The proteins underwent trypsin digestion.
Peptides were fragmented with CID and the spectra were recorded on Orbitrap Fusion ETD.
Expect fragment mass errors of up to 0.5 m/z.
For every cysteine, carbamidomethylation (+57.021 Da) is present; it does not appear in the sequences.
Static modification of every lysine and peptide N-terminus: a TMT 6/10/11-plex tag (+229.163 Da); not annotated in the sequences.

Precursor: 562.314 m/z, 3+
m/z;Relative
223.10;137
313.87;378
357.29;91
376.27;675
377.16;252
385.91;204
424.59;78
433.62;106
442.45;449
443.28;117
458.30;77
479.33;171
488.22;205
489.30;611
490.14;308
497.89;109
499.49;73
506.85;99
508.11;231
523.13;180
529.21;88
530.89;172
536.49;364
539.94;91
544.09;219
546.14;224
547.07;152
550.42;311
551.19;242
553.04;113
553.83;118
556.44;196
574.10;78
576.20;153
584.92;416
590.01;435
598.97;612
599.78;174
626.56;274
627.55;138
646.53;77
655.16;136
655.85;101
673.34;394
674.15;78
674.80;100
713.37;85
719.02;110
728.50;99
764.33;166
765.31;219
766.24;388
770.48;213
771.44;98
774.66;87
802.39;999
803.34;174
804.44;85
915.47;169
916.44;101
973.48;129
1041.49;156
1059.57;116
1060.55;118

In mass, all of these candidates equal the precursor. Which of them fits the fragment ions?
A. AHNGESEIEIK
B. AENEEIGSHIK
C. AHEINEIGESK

Pick B, AENEEIGSHIK.

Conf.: firm, 99%
Annotation: y1 376.27, y2 489.30, y3 626.56, y3++ 313.87, y4 713.37, y4++ 357.29, y5 770.48, y5++ 385.91, y6++ 442.45, y7++ 506.85, b4 673.34, b5 802.39, b6 915.47, b6++ 458.30, b8 1059.57, b9++ 598.97, b8-H2O 1041.49, b9-H2O++ 590.01, b10-H2O++ 646.53, precursor-H2O+++ 556.44, y3 isotope 627.55, b4 isotope 674.15, y5 isotope 771.44, b5 isotope 803.34, b6 isotope 916.44